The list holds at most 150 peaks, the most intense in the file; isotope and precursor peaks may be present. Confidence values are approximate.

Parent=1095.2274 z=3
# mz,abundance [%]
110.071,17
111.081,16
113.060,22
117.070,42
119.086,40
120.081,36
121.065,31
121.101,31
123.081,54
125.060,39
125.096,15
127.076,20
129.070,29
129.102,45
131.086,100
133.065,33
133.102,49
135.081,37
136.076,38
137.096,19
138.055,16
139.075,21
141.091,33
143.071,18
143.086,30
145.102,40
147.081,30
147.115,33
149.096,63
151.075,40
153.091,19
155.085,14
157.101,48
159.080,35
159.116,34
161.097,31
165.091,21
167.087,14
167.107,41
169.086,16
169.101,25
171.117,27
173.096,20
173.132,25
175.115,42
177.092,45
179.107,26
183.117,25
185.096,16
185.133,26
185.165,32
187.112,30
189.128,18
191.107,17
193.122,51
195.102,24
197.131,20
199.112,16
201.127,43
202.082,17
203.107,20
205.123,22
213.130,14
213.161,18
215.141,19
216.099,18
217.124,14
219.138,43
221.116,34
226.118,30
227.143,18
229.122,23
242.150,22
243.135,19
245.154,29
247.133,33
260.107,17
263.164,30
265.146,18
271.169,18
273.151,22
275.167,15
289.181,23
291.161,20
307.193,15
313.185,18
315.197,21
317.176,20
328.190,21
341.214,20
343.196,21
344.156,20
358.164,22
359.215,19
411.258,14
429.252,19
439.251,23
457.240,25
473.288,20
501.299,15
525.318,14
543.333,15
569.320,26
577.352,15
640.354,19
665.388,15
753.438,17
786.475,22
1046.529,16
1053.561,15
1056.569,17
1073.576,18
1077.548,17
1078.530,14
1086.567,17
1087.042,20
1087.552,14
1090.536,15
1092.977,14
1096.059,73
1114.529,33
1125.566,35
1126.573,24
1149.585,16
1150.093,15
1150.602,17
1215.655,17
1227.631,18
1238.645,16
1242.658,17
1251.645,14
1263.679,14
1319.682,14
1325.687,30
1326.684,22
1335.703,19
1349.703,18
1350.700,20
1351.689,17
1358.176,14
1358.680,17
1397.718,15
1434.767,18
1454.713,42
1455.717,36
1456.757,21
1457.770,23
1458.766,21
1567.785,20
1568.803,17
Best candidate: VLDELTLSKTDLEMQIESLNEELAYMKK (0.90)
PTMs: none; Molecular formula: C143H239N33O50S2; Theoretical neutral mass: 3282.6615 Da; Share of listed intensity explained: 15%; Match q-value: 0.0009; Source protein: Keratin, type I cytoskeletal 13 (KRT13, P13646); Protein's organism: Homo sapiens; Measured neutral mass: 3282.660 Da; Residues the ladder does not order: V1-L2, L5-D11, L12-E13, M14-I16, N20-E22, Y25-K27
Interpreted peaks:
y1: 147.115
y4: 569.320
y5: 640.354
y6: 753.438
y9: 1125.566
y10: 1238.645
y11: 1325.687
y12: 1454.713
b2: 213.161
b3: 328.190
b4: 457.240
b11: 1215.655
b13: 1457.770
b24++: 1358.176
y1-H2O: 129.102
a2: 185.165
imm. Y: 136.076
y9 13C: 1126.573
y11 13C: 1326.684
b24++ 13C: 1358.680
y12 13C: 1455.717
b13 13C: 1458.766

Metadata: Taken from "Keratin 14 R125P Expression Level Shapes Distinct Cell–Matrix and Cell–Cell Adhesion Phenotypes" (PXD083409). Organism of origin: Homo sapiens. Cleaved with trypsin. The measurements were made on Q Exactive HF.